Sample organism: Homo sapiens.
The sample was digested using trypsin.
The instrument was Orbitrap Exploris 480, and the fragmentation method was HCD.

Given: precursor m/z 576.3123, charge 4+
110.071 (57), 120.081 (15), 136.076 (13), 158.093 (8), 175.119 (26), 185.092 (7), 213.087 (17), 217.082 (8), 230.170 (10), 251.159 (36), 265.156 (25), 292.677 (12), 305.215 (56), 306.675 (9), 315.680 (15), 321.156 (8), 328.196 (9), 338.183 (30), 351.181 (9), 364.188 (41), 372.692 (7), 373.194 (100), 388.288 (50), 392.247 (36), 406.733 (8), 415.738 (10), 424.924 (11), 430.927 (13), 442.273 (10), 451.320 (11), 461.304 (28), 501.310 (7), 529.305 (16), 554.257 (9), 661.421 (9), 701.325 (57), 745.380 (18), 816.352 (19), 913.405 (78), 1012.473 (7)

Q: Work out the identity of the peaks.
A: Imm-H 110.071; Imm-F 120.081; Imm-Y 136.076; y1-NH3 158.093; y1 175.119; internal PD-CO 185.092; internal PD 213.087; internal TD 217.082; b2++ 265.156; whole tag 305.215; b3-H2O++ 306.675; b3++ 315.680; y2-NH3 321.156; y2 338.183; b4-H2O++ 364.188; b4++ 373.194; b1 392.247; b6+++ 430.927; a2 501.310; b2 529.305; y4 554.257; internal DIK[TMTpro] 661.421; y5 701.325; b4 745.380; y6 816.352; y7 913.405; y8 1012.473

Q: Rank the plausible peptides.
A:
1) [TMTpro]-SHTDIK[TMTpro]VPDFSEYR [99%]